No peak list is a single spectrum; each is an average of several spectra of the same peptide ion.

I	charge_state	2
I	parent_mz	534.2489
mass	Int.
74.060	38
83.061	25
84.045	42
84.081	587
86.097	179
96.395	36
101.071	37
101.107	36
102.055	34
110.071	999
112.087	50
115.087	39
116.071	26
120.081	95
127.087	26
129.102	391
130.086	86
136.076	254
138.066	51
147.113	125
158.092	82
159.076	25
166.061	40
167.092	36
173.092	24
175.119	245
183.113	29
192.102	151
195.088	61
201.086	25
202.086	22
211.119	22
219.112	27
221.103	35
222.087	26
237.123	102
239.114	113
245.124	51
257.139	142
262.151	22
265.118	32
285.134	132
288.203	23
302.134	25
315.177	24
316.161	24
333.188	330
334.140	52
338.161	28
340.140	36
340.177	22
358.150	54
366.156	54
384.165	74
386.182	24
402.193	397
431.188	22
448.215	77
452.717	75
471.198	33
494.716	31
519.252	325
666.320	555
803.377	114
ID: YTHFADASR - 99%
Molecular formula: C47H66N14O15
Bond coverage: 8 of 8
From protein: D-alanyl-D-alanine endopeptidase (pbpG, P0AFI5)
Species: Escherichia coli
Order not fixed by the main ion series: none
Peaks accounted for:
mz,ion
74.060,immonium T
110.071,immonium H
112.087,immonium R-NH3
120.081,immonium F
136.076,immonium Y
158.092,y1-NH3
159.076,int AS
175.119,y1
211.119,int TH-CO
219.112,int FA
221.103,int TH-H2O
237.123,a2
239.114,int TH
245.124,y2-NH3
257.139,int HF-CO
262.151,y2
265.118,b2
285.134,int HF
315.177,y3-H2O
316.161,y3-NH3
333.188,y3
334.140,int FAD
384.165,b3-H2O
386.182,int THF
431.188,y4-NH3
448.215,y4
452.717,y8^2+
471.198,int HFAD
519.252,y5
666.320,y6
803.377,y7

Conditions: Sample source (organism): Escherichia coli. Precursors were fragmented using HCD.